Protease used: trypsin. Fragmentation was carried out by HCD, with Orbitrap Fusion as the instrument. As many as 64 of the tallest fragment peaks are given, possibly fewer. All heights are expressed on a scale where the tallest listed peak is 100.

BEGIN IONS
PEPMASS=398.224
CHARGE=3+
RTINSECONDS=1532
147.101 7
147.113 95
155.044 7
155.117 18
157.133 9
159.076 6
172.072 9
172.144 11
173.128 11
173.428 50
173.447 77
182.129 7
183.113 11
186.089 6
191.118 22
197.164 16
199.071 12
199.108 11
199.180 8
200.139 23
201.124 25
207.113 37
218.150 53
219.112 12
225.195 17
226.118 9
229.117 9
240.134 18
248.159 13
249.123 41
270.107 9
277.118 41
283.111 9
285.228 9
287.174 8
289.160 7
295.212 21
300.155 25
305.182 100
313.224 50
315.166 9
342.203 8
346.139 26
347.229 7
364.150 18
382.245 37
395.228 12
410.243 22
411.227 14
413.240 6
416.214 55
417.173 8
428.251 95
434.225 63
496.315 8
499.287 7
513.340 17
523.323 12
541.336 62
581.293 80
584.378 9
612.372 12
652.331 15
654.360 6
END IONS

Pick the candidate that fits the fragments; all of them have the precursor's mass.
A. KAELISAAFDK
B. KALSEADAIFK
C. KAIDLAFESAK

C
Number of matched b and y ions: 2 for A, 3 for B and 11 for C.

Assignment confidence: 0.99
Peak identities:
- y1, 147.113
- SA internal, 159.076
- a2, 172.144
- b2-H2O, 182.129
- b2-NH3, 183.113
- AF-CO internal, 191.118
- b2, 200.139
- y2-NH3, 201.124
- y2, 218.150
- AF internal, 219.112
- ID internal, 229.117
- FE-CO internal, 249.123
- FE internal, 277.118
- a3, 285.228
- y3-H2O, 287.174
- b3-H2O, 295.212
- AID internal, 300.155
- y3, 305.182
- b3, 313.224
- IDL internal, 342.203
- FES-H2O internal, 346.139
- FES internal, 364.150
- b4-H2O, 410.243
- b4-NH3, 411.227
- AIDL internal, 413.240
- y4-H2O, 416.214
- b4, 428.251
- y4, 434.225
- a5, 513.340
- b5-H2O, 523.323
- b5, 541.336
- y5, 581.293
- a6, 584.378
- b6, 612.372
- y6, 652.331